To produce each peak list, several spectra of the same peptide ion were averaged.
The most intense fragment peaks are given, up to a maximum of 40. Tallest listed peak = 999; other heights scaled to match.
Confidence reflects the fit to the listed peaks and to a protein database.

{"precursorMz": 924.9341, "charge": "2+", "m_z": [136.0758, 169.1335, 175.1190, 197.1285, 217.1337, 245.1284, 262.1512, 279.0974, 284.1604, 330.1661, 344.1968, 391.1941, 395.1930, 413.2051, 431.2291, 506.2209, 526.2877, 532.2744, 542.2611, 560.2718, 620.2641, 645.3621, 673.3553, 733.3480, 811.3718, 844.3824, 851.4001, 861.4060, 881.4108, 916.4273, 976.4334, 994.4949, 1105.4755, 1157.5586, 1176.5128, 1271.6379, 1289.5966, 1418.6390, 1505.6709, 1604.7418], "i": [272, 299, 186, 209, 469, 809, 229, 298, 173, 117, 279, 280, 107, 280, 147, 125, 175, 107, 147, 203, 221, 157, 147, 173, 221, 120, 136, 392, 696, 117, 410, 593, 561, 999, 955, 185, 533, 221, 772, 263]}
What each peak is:
y1 +R	175.1190
y2 +S	262.1512
y3 +E	391.1941
y4 +D	506.2209
y5 +N	620.2641
y6 +L	733.3480
y7 +Q	861.4060
y8 +D	976.4334
y9 +E	1105.4755
y10 +A	1176.5128
y11 +L	1289.5966
y12 +E	1418.6390
y13 +S	1505.6709
y14 +V	1604.7418
y15++ +P	851.4001
b2 +FP	245.1284
b3 +V	344.1968
b4 +S	431.2291
b5 +E	560.2718
b6 +L	673.3553
y7-NH3	844.3824
b5-H2O	542.2611
a2	217.1337
a5	532.2744
a6	645.3621
prec-NH3++	916.4273
internal PV-CO	169.1335
internal PV	197.1285
internal PVS	284.1604
internal SEL	330.1661
internal PVSE	413.2051
internal PVSEL	526.2877
Interpretation: FPVSELAEDQLNDESR (confidence 0.99)
PTMs: none; Molecular formula: C78H121N21O31; Bond coverage: 15 of 15; Organism: Escherichia coli; Order not fixed by the main ion series: none

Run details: Organism(s): Escherichia coli. Fragmentation technique: HCD.